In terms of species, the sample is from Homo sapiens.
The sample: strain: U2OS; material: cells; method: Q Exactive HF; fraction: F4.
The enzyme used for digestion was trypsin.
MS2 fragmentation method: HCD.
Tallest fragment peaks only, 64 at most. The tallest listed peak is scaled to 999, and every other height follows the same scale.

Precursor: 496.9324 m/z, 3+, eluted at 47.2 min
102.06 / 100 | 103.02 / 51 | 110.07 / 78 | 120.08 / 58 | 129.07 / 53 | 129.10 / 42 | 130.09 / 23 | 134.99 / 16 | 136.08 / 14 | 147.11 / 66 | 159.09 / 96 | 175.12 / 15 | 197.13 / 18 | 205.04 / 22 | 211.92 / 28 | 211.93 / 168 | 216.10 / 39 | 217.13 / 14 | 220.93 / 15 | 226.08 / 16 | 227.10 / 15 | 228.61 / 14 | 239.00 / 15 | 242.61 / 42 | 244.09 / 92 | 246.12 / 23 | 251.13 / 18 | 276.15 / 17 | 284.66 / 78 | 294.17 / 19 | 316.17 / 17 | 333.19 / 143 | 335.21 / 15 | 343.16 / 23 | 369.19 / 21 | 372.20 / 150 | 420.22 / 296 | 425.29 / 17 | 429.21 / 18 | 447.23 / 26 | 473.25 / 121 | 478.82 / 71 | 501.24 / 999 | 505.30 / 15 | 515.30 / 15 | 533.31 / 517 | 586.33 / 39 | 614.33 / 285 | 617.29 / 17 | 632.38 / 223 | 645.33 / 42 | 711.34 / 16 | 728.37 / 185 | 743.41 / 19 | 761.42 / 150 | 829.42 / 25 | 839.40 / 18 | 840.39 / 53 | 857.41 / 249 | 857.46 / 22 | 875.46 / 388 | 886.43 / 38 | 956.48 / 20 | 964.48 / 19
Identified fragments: b4 at 501.24, y4 at 533.31, y7 at 875.46, y3 at 420.22, b5 at 614.33, b7 at 857.41, y5 at 632.38, b6 at 728.37, y6 at 761.42, b3 at 372.20, y2 at 333.19, a4 at 473.25, imm. E at 102.06, imm. W at 159.09, int NE at 244.09, y1 at 147.11, b7-NH3 at 840.39, b4-NH3 2+ at 242.61, y1-H2O at 129.10, a5 at 586.33, int TN at 216.10, a7 at 829.42, int NEV at 343.16, y1-NH3 at 130.09, y7-H2O at 857.46, b8 at 956.48, y6-H2O at 743.41, b7-H2O at 839.40, b7 2+ at 429.21, b4 2+ at 251.13, y2-NH3 at 316.17, int NE-H2O at 226.08, b6-NH3 at 711.34, y4-H2O at 515.30
Rank 1: RTNEINEVLSWK, probability 0.99
Mass error: +1.4 ppm
Share of listed intensity explained: 82%
Cleavages seen: 9 of 11
Neutral mass: 1487.775 Da
Order taken from the database: R1-N3